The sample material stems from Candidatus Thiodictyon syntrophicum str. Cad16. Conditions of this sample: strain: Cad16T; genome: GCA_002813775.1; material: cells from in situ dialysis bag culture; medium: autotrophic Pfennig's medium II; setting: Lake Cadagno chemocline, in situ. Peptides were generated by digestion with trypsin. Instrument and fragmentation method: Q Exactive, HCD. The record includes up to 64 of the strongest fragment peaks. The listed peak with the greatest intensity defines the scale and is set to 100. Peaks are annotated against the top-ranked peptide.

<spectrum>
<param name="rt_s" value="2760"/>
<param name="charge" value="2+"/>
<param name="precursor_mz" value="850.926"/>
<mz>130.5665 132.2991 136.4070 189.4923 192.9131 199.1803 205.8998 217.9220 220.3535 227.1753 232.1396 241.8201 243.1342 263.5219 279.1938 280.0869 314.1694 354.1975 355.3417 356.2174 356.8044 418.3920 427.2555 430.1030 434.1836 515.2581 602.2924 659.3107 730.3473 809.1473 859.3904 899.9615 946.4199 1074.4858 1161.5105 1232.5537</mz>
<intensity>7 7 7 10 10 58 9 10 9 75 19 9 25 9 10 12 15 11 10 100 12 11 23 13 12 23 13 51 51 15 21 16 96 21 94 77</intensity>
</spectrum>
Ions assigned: 199.1803 [a2], 227.1753 [b2], 232.1396 [y2], 243.1342 [internal LE], 314.1694 [internal ELA], 356.2174 [b3], 427.2555 [internal LELA], 515.2581 [y5], 602.2924 [y6], 659.3107 [y7], 730.3473 [y8], 859.3904 [y9], 946.4199 [y10], 1074.4858 [y11], 1161.5105 [y12], 1232.5537 [y13]
Candidate: ILELASQSEAGSGPEGR
Match probability: 99%
Could also be: n/a
Modifications: none | Theoretical neutral mass: 1699.8377 Da | Protein: CopG family transcriptional regulator (THSYN_08530, A0A2K8U6F2) | Protein positions: 51-67 | Precursor neutral mass: 1699.837 Da